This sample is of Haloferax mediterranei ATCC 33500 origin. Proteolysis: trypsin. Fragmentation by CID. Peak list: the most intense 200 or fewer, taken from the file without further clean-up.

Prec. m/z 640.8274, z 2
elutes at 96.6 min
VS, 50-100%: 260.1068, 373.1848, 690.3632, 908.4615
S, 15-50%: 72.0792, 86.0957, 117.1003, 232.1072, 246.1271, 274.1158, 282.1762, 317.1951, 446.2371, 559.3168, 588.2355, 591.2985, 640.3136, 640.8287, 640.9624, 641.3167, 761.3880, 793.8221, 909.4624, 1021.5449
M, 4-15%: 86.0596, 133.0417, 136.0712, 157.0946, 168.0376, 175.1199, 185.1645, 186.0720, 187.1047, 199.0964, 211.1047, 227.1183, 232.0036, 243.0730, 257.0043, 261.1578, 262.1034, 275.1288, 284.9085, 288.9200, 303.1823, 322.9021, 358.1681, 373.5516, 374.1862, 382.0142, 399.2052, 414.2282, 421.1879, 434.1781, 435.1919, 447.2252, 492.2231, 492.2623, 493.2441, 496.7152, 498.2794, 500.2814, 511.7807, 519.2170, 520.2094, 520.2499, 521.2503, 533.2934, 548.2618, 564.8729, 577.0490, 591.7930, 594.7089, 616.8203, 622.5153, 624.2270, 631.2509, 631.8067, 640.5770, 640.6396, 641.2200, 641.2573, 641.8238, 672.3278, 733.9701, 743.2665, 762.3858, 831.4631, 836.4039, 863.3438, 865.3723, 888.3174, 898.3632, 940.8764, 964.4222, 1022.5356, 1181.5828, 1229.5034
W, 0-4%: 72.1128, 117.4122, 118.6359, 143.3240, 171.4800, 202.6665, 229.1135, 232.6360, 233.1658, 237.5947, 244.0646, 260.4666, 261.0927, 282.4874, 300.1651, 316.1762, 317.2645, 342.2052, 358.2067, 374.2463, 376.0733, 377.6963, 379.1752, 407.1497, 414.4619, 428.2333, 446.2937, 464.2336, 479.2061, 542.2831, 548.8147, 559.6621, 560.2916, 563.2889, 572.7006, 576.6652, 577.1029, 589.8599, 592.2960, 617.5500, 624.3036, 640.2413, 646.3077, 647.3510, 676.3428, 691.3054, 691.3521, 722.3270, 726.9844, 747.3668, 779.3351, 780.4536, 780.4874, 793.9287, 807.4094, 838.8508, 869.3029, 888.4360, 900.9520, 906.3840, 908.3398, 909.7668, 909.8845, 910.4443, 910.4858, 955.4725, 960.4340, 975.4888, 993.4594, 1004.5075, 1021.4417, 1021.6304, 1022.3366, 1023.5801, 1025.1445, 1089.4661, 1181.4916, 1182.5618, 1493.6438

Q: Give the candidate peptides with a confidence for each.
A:
* VC(+57.02)LFAMLEAAR, probability 0.99

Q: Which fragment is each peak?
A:
72.0792	imm(V)
86.0957	imm(L/I)
133.0417	imm(C(cam))
175.1199	y1
232.1072	a2
233.1658	internal LF-CO
260.1068	b2
261.1578	internal LF
300.1651	y3-NH3
317.1951	y3
373.1848	b3
374.1862	b3 iso1
421.1879	internal C(+57.02)LF
428.2333	y4-H2O
446.2371	y4
492.2623	a4
520.2499	b4
521.2503	b4 iso1
542.2831	y5-NH3
559.3168	y5
591.2985	b5
640.8287	precursor(2+)
690.3632	y6
722.3270	b6
761.3880	y7
762.3858	y7 iso1
908.4615	y8
909.4624	y8 iso1
1004.5075	y9-NH3
1021.5449	y9
1181.5828	y10

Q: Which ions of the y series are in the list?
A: y1, y3, y4, y5, y6, y7, y8, y9 and y10.

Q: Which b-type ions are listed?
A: b2, b3, b4, b5 and b6.

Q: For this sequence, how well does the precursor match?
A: Computed m/z 640.8281, giving -1.1 ppm error.